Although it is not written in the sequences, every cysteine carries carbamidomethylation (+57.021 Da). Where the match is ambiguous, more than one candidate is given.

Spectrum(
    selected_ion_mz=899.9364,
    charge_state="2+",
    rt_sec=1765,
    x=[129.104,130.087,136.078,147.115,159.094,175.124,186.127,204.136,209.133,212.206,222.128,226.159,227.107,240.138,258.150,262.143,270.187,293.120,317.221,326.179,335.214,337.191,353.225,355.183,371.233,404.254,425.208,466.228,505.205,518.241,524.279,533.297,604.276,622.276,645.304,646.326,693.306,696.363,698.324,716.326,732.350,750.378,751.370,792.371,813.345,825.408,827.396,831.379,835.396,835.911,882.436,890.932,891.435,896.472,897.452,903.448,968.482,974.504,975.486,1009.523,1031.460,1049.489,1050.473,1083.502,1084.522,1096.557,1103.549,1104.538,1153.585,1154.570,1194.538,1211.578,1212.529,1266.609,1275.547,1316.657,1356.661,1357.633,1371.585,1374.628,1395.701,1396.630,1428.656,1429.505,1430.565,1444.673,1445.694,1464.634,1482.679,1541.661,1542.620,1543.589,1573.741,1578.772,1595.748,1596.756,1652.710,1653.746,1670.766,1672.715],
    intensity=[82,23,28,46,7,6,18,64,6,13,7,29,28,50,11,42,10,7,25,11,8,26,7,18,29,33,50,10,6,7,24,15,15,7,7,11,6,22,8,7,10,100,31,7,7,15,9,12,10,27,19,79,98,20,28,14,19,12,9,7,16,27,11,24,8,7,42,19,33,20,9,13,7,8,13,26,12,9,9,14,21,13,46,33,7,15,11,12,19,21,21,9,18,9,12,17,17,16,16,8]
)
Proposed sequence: EKLGCQDAFPEVYDK
Est. probability: 0.99
Molecular formula: C79H119N19O27S; Precursor mass error: +18.8 ppm; Backbone bonds with an ion: 13 of 14; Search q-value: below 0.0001; Taxon: Homo sapiens; Residues whose order the peaks leave open: P10-E11
Fragment ions: {"y1": 147.12, "y2": 262.14, "y3": 425.21, "y4": 524.28, "y6": 750.38, "y7": 897.45, "y8": 968.48, "y9": 1083.50, "y10": 1211.58, "y11": 1371.59, "y14++": 835.40, "b2": 258.15, "b3": 371.23, "b6": 716.33, "b7": 831.38, "b9": 1049.49, "b11": 1275.55, "b12": 1374.63, "b14": 1652.71, "y1-H2O": 129.10, "y1-NH3": 130.09, "y6-H2O": 732.35, "y10-NH3": 1194.54, "b2-H2O": 240.14, "b3-H2O": 353.23, "b6-H2O": 698.32, "b7-H2O": 813.35, "b9-H2O": 1031.46, "b12-H2O": 1356.66, "b12-NH3": 1357.63, "parent-H2O++": 890.93, "Imm-Y": 136.08, "parent-H2O++ M+1": 891.44}

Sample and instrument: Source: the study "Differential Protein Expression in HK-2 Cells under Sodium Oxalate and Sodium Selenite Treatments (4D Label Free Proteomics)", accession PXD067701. Taxonomy: Homo sapiens. Protease for the digest: trypsin. Fragment spectra were generated by HCD and measured on Q Exactive.